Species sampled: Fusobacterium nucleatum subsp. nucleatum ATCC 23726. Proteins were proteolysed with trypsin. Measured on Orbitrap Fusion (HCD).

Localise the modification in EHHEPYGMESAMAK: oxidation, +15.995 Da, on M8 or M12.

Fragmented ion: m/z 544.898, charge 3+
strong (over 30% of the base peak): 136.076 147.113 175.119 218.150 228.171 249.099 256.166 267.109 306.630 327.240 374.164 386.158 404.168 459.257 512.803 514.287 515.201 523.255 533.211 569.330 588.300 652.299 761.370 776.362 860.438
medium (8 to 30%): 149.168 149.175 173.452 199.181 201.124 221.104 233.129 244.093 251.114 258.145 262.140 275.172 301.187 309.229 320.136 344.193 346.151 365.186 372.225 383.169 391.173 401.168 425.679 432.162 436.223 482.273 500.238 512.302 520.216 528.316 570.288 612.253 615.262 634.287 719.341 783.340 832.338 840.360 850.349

y3 at 365.186, y5 at 523.255 and y6 at 652.299 will fit M12 but will not fit M8. EHHEPYGMESAM[Oxidation]AK, modified at M12.

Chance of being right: 99%
Explained peaks: 147.113 (y1), 218.150 (y2), 365.186 (y3), 436.223 (y4), 523.255 (y5), 652.299 (y6), 783.340 (y7), 840.360 (y8), 615.262 (y11^2+), 267.109 (b2), 404.168 (b3), 533.211 (b4), 850.349 (b7), 425.679 (b7^2+), 201.124 (y2-17), 301.187 (y3-64), 372.225 (y4-64), 459.257 (y5-64), 588.300 (y6-64), 634.287 (y6-18), 719.341 (y7-64), 383.169 (y7-18^2+), 776.362 (y8-64), 249.099 (b2-18), 386.158 (b3-18), 515.201 (b4-18), 612.253 (b5-18), 306.630 (b5-18^2+), 832.338 (b7-18), 136.076 (immonium Y)